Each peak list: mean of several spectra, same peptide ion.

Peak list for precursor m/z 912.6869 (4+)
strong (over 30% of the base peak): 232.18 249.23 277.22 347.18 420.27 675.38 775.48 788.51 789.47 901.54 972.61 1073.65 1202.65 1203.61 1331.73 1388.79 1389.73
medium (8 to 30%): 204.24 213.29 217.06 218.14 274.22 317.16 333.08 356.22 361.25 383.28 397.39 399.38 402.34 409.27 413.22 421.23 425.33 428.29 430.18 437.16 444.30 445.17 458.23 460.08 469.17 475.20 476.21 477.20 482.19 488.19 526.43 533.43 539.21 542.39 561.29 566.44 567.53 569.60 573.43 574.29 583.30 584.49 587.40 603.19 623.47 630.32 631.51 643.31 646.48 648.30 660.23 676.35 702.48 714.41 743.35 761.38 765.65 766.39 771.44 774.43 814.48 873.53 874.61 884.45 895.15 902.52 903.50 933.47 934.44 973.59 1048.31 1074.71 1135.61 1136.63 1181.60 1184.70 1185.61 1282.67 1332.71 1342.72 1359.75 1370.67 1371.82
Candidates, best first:
1) MGTGFDFELFVHTGAGRYIC(+57.02)GEETALINSLEGR: 90%
Monoisotopic mass: 3646.7185 Da
Intensity explained: 47%
Backbone bonds with an ion: 12 of 32
Protein: NADH-quinone oxidoreductase subunit F (nuoF, P31979)
Position in protein: 161-193
Taxon: Escherichia coli
Order taken from the database: M1-G4, F5-C20, S29-L30, G32-R33
Fragment assignments:
m/z 1388.79: y13
m/z 1202.65: y11
m/z 1073.65: y10
m/z 788.51: y7
m/z 901.54: y8
m/z 675.38: y6
m/z 972.61: y9
m/z 347.18: b4
m/z 1389.73: y13+i
m/z 232.18: y2
m/z 1331.73: y12
m/z 1203.61: y11+i
m/z 789.47: y7+i
m/z 561.29: y5
m/z 1074.71: y10+i
m/z 902.52: y8+i
m/z 476.21: b5-H2O
m/z 1184.70: y11-H2O
m/z 973.59: y9+i
m/z 676.35: y6+i
m/z 361.25: y3
m/z 771.44: y7-NH3
m/z 1332.71: y12+i

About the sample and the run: Taxonomy: Escherichia coli. Fragmentation: HCD. The fragment scans are low resolution (about ±0.5 m/z).